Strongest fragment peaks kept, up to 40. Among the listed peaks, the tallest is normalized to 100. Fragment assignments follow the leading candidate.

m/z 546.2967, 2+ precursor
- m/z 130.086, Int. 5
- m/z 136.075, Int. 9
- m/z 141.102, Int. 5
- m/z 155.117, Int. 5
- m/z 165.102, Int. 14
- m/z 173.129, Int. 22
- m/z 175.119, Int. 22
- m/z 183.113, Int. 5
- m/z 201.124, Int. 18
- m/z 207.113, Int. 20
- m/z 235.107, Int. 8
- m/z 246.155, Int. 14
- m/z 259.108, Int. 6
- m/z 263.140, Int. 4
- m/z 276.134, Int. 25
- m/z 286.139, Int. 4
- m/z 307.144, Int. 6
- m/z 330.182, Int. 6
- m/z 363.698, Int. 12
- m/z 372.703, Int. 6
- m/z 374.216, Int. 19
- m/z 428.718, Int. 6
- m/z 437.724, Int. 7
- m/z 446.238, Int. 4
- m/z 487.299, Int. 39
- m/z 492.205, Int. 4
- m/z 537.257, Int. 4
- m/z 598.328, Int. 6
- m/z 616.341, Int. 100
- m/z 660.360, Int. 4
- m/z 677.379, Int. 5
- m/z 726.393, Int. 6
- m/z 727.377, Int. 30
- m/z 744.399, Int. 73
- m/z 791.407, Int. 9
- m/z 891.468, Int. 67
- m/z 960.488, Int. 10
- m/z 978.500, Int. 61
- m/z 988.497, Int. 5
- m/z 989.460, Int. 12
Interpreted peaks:
175.119,y1
246.155,y2
374.216,y3
487.299,y4
616.341,y5
744.399,y6
372.703,y6 2+
891.468,y7
446.238,y7 2+
978.500,y8
201.124,b2
598.328,y5-H2O
726.393,y6-H2O
727.377,y6-NH3
363.698,y6-H2O 2+
437.724,y7-NH3 2+
960.488,y8-H2O
183.113,b2-H2O
330.182,b3-H2O
173.129,a2
207.113,int. SF-CO
235.107,int. SF
276.134,int. FQ
492.205,int. SFQE
Peptide candidates:
1. LSFQELQAR (99%)
Calculated mass: 1090.5771 Da
Explained intensity: 85%
Bond coverage: 8 of 8
Protein: Semaphorin-3B (Sema3b, Q62177)
Protein positions: 33-41
Neutral mass: 1090.579 Da

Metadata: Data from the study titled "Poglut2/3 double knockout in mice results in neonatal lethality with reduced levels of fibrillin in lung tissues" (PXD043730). Source organism: Mus musculus. For digestion, trypsin was used. Mass spectrometer: Q Exactive. Fragmentation method: HCD.